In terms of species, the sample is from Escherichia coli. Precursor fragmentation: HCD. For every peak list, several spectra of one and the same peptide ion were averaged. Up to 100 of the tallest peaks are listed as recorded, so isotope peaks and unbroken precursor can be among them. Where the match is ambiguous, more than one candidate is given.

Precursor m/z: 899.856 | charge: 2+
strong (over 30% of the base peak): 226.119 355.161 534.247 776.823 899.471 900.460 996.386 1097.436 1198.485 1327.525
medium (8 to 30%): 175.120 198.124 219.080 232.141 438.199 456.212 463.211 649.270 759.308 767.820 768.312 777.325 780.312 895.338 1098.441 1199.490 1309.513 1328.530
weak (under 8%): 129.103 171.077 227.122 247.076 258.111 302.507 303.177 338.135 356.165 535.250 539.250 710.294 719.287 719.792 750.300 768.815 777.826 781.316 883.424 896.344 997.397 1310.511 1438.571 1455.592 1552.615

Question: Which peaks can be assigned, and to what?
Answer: 226.119 -> int(PQ); 355.161 -> int(PQE); 1198.485 -> y10; 534.247 -> y4; 1327.525 -> y11; 1097.436 -> y9; 776.823 -> y13^2; 996.386 -> y8; 780.312 -> y6; 895.338 -> y7; 777.325 -> y13^2 isotope; 1328.530 -> y11 isotope; 1199.490 -> y10 isotope; 768.312 -> y13-NH3^2; 649.270 -> y5; 767.820 -> y13-H2O^2; 175.120 -> y1; 456.212 -> int(PQET); 1098.441 -> y9 isotope; 198.124 -> int(PQ-CO); 463.211 -> y3; 219.080 -> a2; 1309.513 -> y11-H2O; 896.344 -> y7 isotope; 768.815 -> y13-NH3^2 isotope; 719.287 -> y12-H2O^2; 997.397 -> y8 isotope; 781.316 -> y6 isotope; 719.792 -> y12-H2O^2 isotope; 1455.592 -> y12; 777.826 -> y13^2 2nd isotope; 535.250 -> y4 isotope; 247.076 -> b2; 1438.571 -> y12-NH3; 258.111 -> int(QE); 356.165 -> int(PQE) isotope; 1310.511 -> y11-H2O isotope; 227.122 -> int(PQ) isotope; 303.177 -> y2

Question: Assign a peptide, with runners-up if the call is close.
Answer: DMPQETTTDMDAC(cam)QR - very high

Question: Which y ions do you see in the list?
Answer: y1, y2, y3, y4, y5, y6, y7, y8, y9, y10, y11, y12 and y13.

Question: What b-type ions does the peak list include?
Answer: b2.

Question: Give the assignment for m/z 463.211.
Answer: The annotation at m/z 463.211 is y3, which stands for the last 3 residues (CQR), charge 1+.